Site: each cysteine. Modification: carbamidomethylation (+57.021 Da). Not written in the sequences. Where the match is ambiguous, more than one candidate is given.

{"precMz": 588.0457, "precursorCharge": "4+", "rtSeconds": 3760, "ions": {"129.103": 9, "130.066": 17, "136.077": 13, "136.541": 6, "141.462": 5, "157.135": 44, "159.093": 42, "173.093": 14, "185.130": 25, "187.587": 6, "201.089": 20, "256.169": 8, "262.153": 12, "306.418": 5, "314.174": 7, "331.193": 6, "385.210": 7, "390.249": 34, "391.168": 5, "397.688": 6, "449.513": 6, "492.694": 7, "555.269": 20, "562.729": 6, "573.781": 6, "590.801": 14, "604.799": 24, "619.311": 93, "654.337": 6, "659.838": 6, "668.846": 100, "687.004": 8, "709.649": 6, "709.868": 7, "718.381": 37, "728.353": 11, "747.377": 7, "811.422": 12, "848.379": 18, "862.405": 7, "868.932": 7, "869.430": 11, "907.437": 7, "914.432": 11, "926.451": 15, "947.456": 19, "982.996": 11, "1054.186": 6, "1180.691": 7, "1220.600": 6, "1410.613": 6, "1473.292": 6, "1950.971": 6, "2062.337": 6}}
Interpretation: ALAELDDWVVGAWFDRDSRK
Conf.: 99%
Also possible: -
Modified residues: none | Theoretical neutral mass: 2348.1549 Da | Precursor mass error: -0.5 ppm | Explained intensity: 68% | Backbone bonds with an ion: 12 of 19 | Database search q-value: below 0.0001 | Source protein: Eukaryotic translation initiation factor 3 subunit C (LOC113503061, A0A7E5WK01) | Protein positions: 106-125 | Protein's organism: Trichoplusia ni | Observed mass: 2348.154 Da
Interpreted peaks:
129.103 y1-18
157.135 a2
159.093 Imm-W
173.093 int. AE-28
185.130 b2
201.089 int. AE
256.169 b3
314.174 int. LAE
331.193 y5(2+)
385.210 b4
390.249 y3
590.801 y9(2+)
619.311 y10(2+)
659.838 y11-18(2+)
668.846 y11(2+)
709.868 y12-17(2+)
718.381 y12(2+)
728.353 b7
811.422 y13(2+)
868.932 y14(2+)
869.430 y14(2+)+i
914.432 b8
926.451 y15(2+)
982.996 y16(2+)
1220.600 y10-17

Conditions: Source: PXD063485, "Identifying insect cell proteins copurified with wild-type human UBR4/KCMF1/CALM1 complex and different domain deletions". Sample source (organism): Trichoplusia ni. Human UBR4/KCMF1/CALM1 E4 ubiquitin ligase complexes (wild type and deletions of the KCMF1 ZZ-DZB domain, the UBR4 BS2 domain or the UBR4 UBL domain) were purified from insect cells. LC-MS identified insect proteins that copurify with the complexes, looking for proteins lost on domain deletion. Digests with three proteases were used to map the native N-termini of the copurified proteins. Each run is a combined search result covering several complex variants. Recorded for this sample: strain: High Five cells; material: purified recombinant human UBR4/KCMF1/CALM1 complex with copurified insect proteins; extract: HisTrap affinity and size-exclusion purification. Protein digestion was performed with trypsin. Mass spectrometer: Orbitrap Exploris 480. Fragmentation method: HCD.